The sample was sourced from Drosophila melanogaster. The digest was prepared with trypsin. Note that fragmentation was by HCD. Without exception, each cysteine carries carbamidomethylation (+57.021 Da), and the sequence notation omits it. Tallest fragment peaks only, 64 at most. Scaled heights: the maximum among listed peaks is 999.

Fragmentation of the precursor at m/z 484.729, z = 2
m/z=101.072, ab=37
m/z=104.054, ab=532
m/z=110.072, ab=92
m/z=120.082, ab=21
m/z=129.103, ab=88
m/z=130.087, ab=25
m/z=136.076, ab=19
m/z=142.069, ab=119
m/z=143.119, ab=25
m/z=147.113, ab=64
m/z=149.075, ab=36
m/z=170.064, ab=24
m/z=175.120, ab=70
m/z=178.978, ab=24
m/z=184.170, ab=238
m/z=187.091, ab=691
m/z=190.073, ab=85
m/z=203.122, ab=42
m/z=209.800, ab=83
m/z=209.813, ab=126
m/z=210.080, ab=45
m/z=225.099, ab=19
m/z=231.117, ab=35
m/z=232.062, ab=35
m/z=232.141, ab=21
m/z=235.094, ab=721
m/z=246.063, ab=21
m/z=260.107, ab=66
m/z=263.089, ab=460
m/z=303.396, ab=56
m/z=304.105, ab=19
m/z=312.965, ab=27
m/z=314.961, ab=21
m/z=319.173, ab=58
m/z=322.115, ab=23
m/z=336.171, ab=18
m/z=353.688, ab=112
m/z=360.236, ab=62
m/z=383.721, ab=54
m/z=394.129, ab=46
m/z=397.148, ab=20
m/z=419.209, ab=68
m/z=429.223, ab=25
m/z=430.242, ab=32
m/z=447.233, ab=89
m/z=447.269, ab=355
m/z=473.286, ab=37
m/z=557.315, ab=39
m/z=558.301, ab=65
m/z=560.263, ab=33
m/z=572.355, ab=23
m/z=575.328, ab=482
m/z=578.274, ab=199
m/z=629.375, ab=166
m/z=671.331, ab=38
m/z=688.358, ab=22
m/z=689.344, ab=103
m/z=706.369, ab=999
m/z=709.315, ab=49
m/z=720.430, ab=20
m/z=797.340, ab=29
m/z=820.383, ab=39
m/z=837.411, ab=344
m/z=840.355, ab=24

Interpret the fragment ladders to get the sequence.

Precursor m/z 484.729 at 2+ works out to 967.443 Da neutral mass.

y series read C-terminus first; origin at water plus a proton (19.018):
y1 147.113: +128.095 = K
y3 360.236: +213.123 = possibly G + R, or N + V (order not shown)
y4 447.269: +87.033 = S
y5 575.328: +128.059 = Q
y6 706.369: +131.041 = M
y7 837.411: +131.042 = M
End of the y ladder to MH+: 131.04 = M

b series (read from the N-terminus; start 1.007, a proton):
b2 263.089: +262.082 = possibly D + F, or D + M(+15.99), or M + M (order not shown)
b3 394.129: +131.040 = M

Together the steps give MMMQS<gap 213.123>K, with each open stretch written as its mass.

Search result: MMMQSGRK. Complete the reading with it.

GR accounts for the 213.123 gap (calc. 213.123).
Its calculated mass is 967.440 Da, and the precursor gives 967.443.

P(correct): 99%
Interpreted peaks: 706.369 y6, 235.094 a2, 104.054 immonium M, 575.328 y5, 263.089 b2, 447.269 y4, 837.411 y7, 353.688 y6 2+, 689.344 y6-NH3, 129.103 y1-H2O, 419.209 y7 2+, 260.107 int MQ, 558.301 y5-NH3, 147.113 y1, 360.236 y3, 394.129 b3, 820.383 y7-NH3, 557.315 y5-H2O, 101.072 immonium Q, 430.242 y4-NH3, 130.087 y1-NH3, 429.223 int QSGR, 688.358 y6-H2O